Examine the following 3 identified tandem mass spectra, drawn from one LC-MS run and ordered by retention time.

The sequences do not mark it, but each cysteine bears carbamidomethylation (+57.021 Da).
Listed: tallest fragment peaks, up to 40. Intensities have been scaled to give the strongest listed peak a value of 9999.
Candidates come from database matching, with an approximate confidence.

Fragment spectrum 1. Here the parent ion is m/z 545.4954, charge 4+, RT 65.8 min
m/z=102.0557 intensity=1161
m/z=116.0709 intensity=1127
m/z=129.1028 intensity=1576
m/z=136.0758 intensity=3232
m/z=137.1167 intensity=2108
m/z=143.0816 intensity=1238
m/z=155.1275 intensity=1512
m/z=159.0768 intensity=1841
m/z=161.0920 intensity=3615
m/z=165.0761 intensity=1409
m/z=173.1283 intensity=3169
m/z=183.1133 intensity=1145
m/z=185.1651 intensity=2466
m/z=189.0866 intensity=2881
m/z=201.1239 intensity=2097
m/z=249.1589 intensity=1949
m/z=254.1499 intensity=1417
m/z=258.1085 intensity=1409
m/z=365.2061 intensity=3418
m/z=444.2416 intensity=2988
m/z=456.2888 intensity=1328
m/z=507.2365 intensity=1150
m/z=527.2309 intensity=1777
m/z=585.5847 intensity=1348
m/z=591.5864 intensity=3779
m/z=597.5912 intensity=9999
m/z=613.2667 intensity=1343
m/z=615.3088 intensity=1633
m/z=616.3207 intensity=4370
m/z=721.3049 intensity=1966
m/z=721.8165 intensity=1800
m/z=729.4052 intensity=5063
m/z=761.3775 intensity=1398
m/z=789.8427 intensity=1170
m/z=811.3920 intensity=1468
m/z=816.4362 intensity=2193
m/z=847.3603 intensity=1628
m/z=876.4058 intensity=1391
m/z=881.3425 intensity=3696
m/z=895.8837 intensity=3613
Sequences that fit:
- TSSLPN(+0.98)HSEPDHDTDAGLER: 0.90
Interpreted peaks:
m/z=102.0557 intensity=1161 ann=Imm-E
m/z=116.0709 intensity=1127 ann=unassigned
m/z=129.1028 intensity=1576 ann=unassigned
m/z=136.0758 intensity=3232 ann=unassigned
m/z=137.1167 intensity=2108 ann=unassigned
m/z=143.0816 intensity=1238 ann=unassigned
m/z=155.1275 intensity=1512 ann=unassigned
m/z=159.0768 intensity=1841 ann=unassigned
m/z=161.0920 intensity=3615 ann=a2
m/z=165.0761 intensity=1409 ann=unassigned
m/z=173.1283 intensity=3169 ann=unassigned
m/z=183.1133 intensity=1145 ann=unassigned
m/z=185.1651 intensity=2466 ann=unassigned
m/z=189.0866 intensity=2881 ann=b2
m/z=201.1239 intensity=2097 ann=unassigned
m/z=249.1589 intensity=1949 ann=unassigned
m/z=254.1499 intensity=1417 ann=unassigned
m/z=258.1085 intensity=1409 ann=b3-H2O
m/z=365.2061 intensity=3418 ann=unassigned
m/z=444.2416 intensity=2988 ann=unassigned
m/z=456.2888 intensity=1328 ann=unassigned
m/z=507.2365 intensity=1150 ann=y9(2+)
m/z=527.2309 intensity=1777 ann=unassigned
m/z=585.5847 intensity=1348 ann=unassigned
m/z=591.5864 intensity=3779 ann=unassigned
m/z=597.5912 intensity=9999 ann=y16(3+)
m/z=613.2667 intensity=1343 ann=unassigned
m/z=615.3088 intensity=1633 ann=unassigned
m/z=616.3207 intensity=4370 ann=unassigned
m/z=721.3049 intensity=1966 ann=unassigned
m/z=721.8165 intensity=1800 ann=unassigned
m/z=729.4052 intensity=5063 ann=unassigned
m/z=761.3775 intensity=1398 ann=y7
m/z=789.8427 intensity=1170 ann=y14(2+)
m/z=811.3920 intensity=1468 ann=unassigned
m/z=816.4362 intensity=2193 ann=unassigned
m/z=847.3603 intensity=1628 ann=y15(2+)
m/z=876.4058 intensity=1391 ann=y8
m/z=881.3425 intensity=3696 ann=unassigned
m/z=895.8837 intensity=3613 ann=y16(2+)

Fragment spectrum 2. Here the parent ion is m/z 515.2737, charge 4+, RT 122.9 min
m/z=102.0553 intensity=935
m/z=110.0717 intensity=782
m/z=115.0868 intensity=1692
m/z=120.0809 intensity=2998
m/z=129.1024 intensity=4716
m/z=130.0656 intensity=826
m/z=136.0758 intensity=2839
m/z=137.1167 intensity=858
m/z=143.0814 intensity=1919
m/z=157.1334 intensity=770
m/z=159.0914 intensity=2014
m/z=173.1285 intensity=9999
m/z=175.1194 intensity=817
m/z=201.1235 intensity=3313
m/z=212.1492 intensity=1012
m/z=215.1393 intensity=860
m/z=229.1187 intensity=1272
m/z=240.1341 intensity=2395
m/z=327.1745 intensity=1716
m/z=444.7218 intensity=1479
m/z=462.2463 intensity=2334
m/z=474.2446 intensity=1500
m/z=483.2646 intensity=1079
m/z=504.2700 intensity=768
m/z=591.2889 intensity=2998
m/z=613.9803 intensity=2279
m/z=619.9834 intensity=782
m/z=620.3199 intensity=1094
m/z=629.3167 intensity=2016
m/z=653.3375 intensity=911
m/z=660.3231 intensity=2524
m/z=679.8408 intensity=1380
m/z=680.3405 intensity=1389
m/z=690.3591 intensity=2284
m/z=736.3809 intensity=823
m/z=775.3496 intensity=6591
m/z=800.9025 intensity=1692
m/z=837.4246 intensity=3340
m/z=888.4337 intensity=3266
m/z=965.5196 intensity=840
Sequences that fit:
- TVEKELTYEKFVEWTR: 0.99
Interpreted peaks:
m/z=102.0553 intensity=935 ann=Imm-E
m/z=110.0717 intensity=782 ann=unassigned
m/z=115.0868 intensity=1692 ann=unassigned
m/z=120.0809 intensity=2998 ann=Imm-F
m/z=129.1024 intensity=4716 ann=unassigned
m/z=130.0656 intensity=826 ann=unassigned
m/z=136.0758 intensity=2839 ann=Imm-Y
m/z=137.1167 intensity=858 ann=unassigned
m/z=143.0814 intensity=1919 ann=unassigned
m/z=157.1334 intensity=770 ann=unassigned
m/z=159.0914 intensity=2014 ann=Imm-W
m/z=173.1285 intensity=9999 ann=a2
m/z=175.1194 intensity=817 ann=y1
m/z=201.1235 intensity=3313 ann=b2
m/z=212.1492 intensity=1012 ann=unassigned
m/z=215.1393 intensity=860 ann=LT internal
m/z=229.1187 intensity=1272 ann=VE internal
m/z=240.1341 intensity=2395 ann=unassigned
m/z=327.1745 intensity=1716 ann=unassigned
m/z=444.7218 intensity=1479 ann=unassigned
m/z=462.2463 intensity=2334 ann=y3
m/z=474.2446 intensity=1500 ann=b8-NH3(2+)
m/z=483.2646 intensity=1079 ann=y7(2+)
m/z=504.2700 intensity=768 ann=unassigned
m/z=591.2889 intensity=2998 ann=y4
m/z=613.9803 intensity=2279 ann=unassigned
m/z=619.9834 intensity=782 ann=y14(3+)
m/z=620.3199 intensity=1094 ann=y14(3+) M+1
m/z=629.3167 intensity=2016 ann=y9(2+)
m/z=653.3375 intensity=911 ann=unassigned
m/z=660.3231 intensity=2524 ann=unassigned
m/z=679.8408 intensity=1380 ann=y10(2+)
m/z=680.3405 intensity=1389 ann=y10(2+) M+1
m/z=690.3591 intensity=2284 ann=y5
m/z=736.3809 intensity=823 ann=y11(2+)
m/z=775.3496 intensity=6591 ann=unassigned
m/z=800.9025 intensity=1692 ann=y12(2+)
m/z=837.4246 intensity=3340 ann=y6
m/z=888.4337 intensity=3266 ann=unassigned
m/z=965.5196 intensity=840 ann=y7

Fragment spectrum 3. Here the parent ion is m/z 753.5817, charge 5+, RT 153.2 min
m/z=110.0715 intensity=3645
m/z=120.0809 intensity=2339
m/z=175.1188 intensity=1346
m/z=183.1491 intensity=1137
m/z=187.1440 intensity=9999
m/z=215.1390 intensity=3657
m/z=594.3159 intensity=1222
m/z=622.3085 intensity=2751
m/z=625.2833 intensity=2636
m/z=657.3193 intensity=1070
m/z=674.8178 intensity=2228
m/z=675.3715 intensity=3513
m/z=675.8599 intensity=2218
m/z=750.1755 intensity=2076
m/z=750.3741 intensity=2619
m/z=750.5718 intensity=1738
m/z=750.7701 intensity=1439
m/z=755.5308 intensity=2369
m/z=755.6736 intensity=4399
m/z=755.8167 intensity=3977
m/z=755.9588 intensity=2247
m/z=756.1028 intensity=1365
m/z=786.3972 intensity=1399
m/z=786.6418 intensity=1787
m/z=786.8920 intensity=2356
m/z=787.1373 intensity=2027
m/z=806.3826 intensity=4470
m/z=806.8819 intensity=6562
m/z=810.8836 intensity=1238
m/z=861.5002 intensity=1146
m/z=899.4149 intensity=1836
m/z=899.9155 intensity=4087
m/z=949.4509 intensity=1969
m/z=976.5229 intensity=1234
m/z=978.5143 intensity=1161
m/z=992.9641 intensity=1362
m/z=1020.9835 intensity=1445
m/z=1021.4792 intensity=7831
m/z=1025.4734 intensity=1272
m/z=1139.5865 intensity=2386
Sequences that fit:
- HSLFHPEDTGQVFQVSHSFPHPLYDMSLLKNR: 0.90
Interpreted peaks:
m/z=110.0715 intensity=3645 ann=Imm-H
m/z=120.0809 intensity=2339 ann=Imm-F
m/z=175.1188 intensity=1346 ann=y1
m/z=183.1491 intensity=1137 ann=unassigned
m/z=187.1440 intensity=9999 ann=unassigned
m/z=215.1390 intensity=3657 ann=unassigned
m/z=594.3159 intensity=1222 ann=a5
m/z=622.3085 intensity=2751 ann=b5
m/z=625.2833 intensity=2636 ann=b11(2+)
m/z=657.3193 intensity=1070 ann=unassigned
m/z=674.8178 intensity=2228 ann=b12(2+)
m/z=675.3715 intensity=3513 ann=y11(2+)
m/z=675.8599 intensity=2218 ann=unassigned
m/z=750.1755 intensity=2076 ann=precursor-NH3(5+)
m/z=750.3741 intensity=2619 ann=precursor-NH3(5+) M+1
m/z=750.5718 intensity=1738 ann=precursor-NH3(5+) M+2
m/z=750.7701 intensity=1439 ann=precursor-NH3(5+) M+3
m/z=755.5308 intensity=2369 ann=unassigned
m/z=755.6736 intensity=4399 ann=unassigned
m/z=755.8167 intensity=3977 ann=unassigned
m/z=755.9588 intensity=2247 ann=unassigned
m/z=756.1028 intensity=1365 ann=unassigned
m/z=786.3972 intensity=1399 ann=unassigned
m/z=786.6418 intensity=1787 ann=unassigned
m/z=786.8920 intensity=2356 ann=unassigned
m/z=787.1373 intensity=2027 ann=unassigned
m/z=806.3826 intensity=4470 ann=unassigned
m/z=806.8819 intensity=6562 ann=unassigned
m/z=810.8836 intensity=1238 ann=unassigned
m/z=861.5002 intensity=1146 ann=y7
m/z=899.4149 intensity=1836 ann=unassigned
m/z=899.9155 intensity=4087 ann=unassigned
m/z=949.4509 intensity=1969 ann=unassigned
m/z=976.5229 intensity=1234 ann=y8
m/z=978.5143 intensity=1161 ann=unassigned
m/z=992.9641 intensity=1362 ann=unassigned
m/z=1020.9835 intensity=1445 ann=unassigned
m/z=1021.4792 intensity=7831 ann=unassigned
m/z=1025.4734 intensity=1272 ann=unassigned
m/z=1139.5865 intensity=2386 ann=y9

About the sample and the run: Sample origin: Homo sapiens. Sample details: material: FFPE prostate tissue; extract: whole cell protein extract; method: super-SILAC spike-in, SAX fractionation, Q Exactive. Digestion protease: trypsin. The technique used to fragment the peptides was HCD.